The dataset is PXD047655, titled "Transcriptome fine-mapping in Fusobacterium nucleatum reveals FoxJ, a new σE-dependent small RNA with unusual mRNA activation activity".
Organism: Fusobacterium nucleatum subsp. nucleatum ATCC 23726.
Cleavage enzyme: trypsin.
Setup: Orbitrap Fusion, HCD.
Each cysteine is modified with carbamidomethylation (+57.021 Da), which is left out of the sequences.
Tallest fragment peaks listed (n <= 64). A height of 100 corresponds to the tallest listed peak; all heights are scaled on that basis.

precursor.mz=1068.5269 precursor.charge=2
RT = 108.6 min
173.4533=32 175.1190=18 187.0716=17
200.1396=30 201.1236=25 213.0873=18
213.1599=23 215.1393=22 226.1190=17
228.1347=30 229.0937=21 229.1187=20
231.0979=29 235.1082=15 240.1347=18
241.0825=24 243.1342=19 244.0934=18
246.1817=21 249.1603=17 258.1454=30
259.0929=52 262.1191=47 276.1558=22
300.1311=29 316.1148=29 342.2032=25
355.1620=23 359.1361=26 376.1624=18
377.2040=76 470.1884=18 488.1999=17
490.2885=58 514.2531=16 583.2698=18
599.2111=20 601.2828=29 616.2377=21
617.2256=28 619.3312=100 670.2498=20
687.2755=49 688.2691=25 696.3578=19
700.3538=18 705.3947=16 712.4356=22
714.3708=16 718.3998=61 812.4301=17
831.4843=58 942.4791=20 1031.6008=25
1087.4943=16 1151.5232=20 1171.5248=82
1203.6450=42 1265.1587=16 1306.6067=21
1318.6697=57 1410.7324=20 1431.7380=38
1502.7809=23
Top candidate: EEFNNALDGDTVLVEITEK (confidence 0.50) or EEFNNALDGDTVLVELTEK (confidence 0.50)
Fragment assignments (top candidate):
173.4533=32(?) 175.1190=18(?) 187.0716=17(?)
200.1396=30(?) 201.1236=25(int TV) 213.0873=18(?)
213.1599=23(int VL) 215.1393=22(int IT) 226.1190=17(?)
228.1347=30(?) 229.0937=21(int NN) 229.1187=20(int LD)
231.0979=29(a2) 235.1082=15(?) 240.1347=18(?)
241.0825=24(b2-H2O) 243.1342=19(int EI) 244.0934=18(?)
246.1817=21(?) 249.1603=17(?) 258.1454=30(y2-H2O)
259.0929=52(b2) 262.1191=47(int FN) 276.1558=22(y2)
300.1311=29(int NNA) 316.1148=29(?) 342.2032=25(int LVE)
355.1620=23(?) 359.1361=26(?) 376.1624=18(int FNN)
377.2040=76(y3) 470.1884=18(?) 488.1999=17(?)
490.2885=58(y4) 514.2531=16(?) 583.2698=18(?)
599.2111=20(?) 601.2828=29(?) 616.2377=21(b5-H2O)
617.2256=28(b5-NH3) 619.3312=100(y5) 670.2498=20(?)
687.2755=49(b6-H2O) 688.2691=25(?) 696.3578=19(?)
700.3538=18(?) 705.3947=16(?) 712.4356=22(?)
714.3708=16(?) 718.3998=61(y6) 812.4301=17(?)
831.4843=58(y7) 942.4791=20(?) 1031.6008=25(y9)
1087.4943=16(?) 1151.5232=20(?) 1171.5248=82(?)
1203.6450=42(y11) 1265.1587=16(?) 1306.6067=21(?)
1318.6697=57(y12) 1410.7324=20(?) 1431.7380=38(?)
1502.7809=23(?)